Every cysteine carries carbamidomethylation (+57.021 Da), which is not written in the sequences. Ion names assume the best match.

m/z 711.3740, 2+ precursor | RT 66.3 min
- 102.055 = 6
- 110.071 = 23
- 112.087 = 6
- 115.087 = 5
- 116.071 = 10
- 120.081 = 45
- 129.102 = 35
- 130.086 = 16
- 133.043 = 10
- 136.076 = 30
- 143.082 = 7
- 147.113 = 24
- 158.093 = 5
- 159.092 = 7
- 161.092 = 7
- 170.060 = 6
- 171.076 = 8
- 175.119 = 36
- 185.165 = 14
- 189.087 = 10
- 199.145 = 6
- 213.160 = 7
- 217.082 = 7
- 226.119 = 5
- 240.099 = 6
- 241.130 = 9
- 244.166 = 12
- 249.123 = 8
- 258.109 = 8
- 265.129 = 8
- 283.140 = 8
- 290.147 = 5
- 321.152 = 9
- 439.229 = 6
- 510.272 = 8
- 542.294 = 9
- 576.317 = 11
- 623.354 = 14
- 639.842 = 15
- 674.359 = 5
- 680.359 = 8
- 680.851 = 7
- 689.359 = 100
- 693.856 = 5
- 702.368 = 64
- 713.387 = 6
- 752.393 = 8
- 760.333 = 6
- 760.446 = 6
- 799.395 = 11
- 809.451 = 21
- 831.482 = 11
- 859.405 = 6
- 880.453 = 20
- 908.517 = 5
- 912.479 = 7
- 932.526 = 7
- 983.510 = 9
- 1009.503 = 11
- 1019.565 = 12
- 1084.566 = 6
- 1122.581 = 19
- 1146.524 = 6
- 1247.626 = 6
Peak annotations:
175.119,y1 +R
439.229,y3 +TY
510.272,y4 +A
623.354,y5 +I
752.393,y6 +E
880.453,y7 +Q
1009.503,y8 +E
1122.581,y9 +L
639.842,y10²⁺ +R
542.294,b4
799.395,b6 +QE
912.479,b7 +I
983.510,b8 +A
1084.566,b9 +T
1247.626,b10 +Y
158.093,y1-NH3
321.152,y2-NH3
283.140,b2-NH3
116.071,a1
702.368,prec-H2O²⁺
102.055,E immonium
112.087,R-NH3 immonium
136.076,Y immonium
Proposed peptides: {"(ac)-TRLEQEIATYR": "fair"}
Measured neutral mass: 1420.733 Da

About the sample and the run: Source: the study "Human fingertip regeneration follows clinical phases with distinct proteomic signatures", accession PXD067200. Taxonomy: Homo sapiens. The protein sample was treated with trypsin for digestion. The spectra were recorded on Q Exactive HF.